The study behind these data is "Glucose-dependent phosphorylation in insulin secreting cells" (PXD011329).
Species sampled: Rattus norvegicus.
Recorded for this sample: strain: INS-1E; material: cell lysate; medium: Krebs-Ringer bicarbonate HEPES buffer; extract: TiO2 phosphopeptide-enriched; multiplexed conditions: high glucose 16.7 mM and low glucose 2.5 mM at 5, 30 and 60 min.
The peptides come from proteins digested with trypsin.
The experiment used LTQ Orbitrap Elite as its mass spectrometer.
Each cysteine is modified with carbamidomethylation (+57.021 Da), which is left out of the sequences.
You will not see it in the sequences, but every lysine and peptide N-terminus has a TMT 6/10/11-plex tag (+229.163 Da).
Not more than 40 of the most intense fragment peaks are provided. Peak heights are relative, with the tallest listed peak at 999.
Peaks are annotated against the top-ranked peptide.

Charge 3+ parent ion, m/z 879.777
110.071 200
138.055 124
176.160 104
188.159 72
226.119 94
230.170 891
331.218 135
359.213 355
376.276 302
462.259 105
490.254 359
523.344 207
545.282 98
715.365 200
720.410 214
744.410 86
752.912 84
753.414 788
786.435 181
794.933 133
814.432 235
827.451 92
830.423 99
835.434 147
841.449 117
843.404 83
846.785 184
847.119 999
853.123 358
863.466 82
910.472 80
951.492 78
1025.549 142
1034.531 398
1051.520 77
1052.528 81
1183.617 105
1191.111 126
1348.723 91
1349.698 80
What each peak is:
376.276,y1
720.410,y4
835.434,y5
1051.520,y7
753.414,y9^2+
359.213,b1
490.254,b2
715.365,b4
814.432,b5
951.492,b6
744.410,y9-H2O^2+
794.933,y10-H3PO4^2+
863.466,y11-H3PO4^2+
1025.549,y14-H3PO4^2+
1034.531,b7-H3PO4
910.472,b12-H3PO4^2+
331.218,a1
462.259,a2
786.435,a5
847.119,prec-H3PO4^3+
226.119,PQ internal
110.071,immonium H
230.170,intact tag
1052.528,y7 iso1
Ranked matches: {"EMPQVHT[Phospho]PKTDDSQEK": "98%"}
Bond coverage: 10 of 15 | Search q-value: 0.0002 | Observed mass: 2636.309 Da